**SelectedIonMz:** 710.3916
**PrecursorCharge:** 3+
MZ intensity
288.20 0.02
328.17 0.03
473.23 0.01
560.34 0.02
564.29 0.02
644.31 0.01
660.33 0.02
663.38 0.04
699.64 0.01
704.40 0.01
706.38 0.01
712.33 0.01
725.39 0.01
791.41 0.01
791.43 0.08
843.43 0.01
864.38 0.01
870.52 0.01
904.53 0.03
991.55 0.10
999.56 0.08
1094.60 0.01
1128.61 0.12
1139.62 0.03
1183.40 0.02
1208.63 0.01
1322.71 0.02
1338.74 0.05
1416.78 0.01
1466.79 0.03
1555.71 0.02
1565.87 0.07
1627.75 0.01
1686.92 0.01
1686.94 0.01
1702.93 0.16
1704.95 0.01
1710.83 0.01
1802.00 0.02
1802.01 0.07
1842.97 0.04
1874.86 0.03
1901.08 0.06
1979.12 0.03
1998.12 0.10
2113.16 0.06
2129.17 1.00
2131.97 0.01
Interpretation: MPVVHLNPLHSLQVFEIR (near certain)
Theoretical neutral mass: 2128.1616 Da
Precursor error: -4.0 ppm
Intensity explained: 81%
Bonds covered: 13 of 17
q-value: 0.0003
Protein match: N-acetyllactosaminide alpha-1,3-galactosyltransferase (Ggta1, P23336)
Observed mass: 2128.153 Da
Assignments: 288.20 = y2, 663.38 = y5, 904.53 = y7, 991.55 = y8, 1128.61 = y9, 1702.93 = y14, 1802.01 = y15, 1901.08 = y16, 1998.12 = y17, 999.56 = y17++, 328.17 = b3, 564.29 = b5, 791.43 = b7, 1338.74 = b12, 1466.79 = b13, 1565.87 = b14, 1208.63 = b11-NH3, 725.39 = b13-NH3++, 704.40 = precursor-H2O+++, 2129.17 = precursor

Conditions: Sample source (organism): Mus musculus. Conditions of this sample: material: sperm from caudal epididymis; time: 8 weeks old; multiplexed genotypes: Tmem232 knockout and wild type. Digestion of the proteins employed trypsin. The instrument in this experiment was timsTOF Pro. These are deconvoluted peaks, so an ion of higher charge, the precursor included, can appear at its 1+ m/z.